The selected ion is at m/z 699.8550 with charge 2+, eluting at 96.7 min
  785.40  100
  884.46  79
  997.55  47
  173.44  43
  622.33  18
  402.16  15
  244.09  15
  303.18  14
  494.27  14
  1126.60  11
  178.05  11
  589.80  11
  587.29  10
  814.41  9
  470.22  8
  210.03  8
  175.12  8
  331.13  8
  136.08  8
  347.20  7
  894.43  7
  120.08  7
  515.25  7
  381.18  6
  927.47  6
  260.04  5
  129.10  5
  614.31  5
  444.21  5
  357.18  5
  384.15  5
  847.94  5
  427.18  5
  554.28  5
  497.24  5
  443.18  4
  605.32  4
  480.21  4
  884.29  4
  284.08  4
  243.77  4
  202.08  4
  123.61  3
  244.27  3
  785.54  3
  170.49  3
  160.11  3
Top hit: ASNELVYQFTAR
Match confidence: 99%
Modifications: none
Molecular formula: C62H95N17O20
Calculated monoisotopic mass: 1397.6939 Da
Error: +1.1 ppm
Explained intensity: 65%
Bond coverage: 8 of 11
Protein: Kinesin-like protein KIF2B (Kif2b, Q8C0N1)
Protein's organism: Mus musculus
Stretches of unproven order: A1-N3, T10-A11
Peak labels: 785.40 [y6] | 884.46 [y7] | 997.55 [y8] | 622.33 [y5] | 402.16 [b4] | 244.09 [int NE] | 494.27 [y4] | 1126.60 [y9] | 175.12 [y1] | 331.13 [int SNE] | 136.08 [Imm-Y] | 347.20 [y3] | 120.08 [Imm-F] | 515.25 [b5] | 614.31 [b6] | 444.21 [int SNEL] | 357.18 [int NEL] | 384.15 [b4-H2O] | 497.24 [b5-H2O] | 202.08 [int SN]

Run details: The sample derives from Mus musculus. Experimental condition: material: testis lysate; treatment: SLX/SLXL1 antibody immunoprecipitation. Proteolytic enzyme: trypsin. The method of fragmentation was HCD.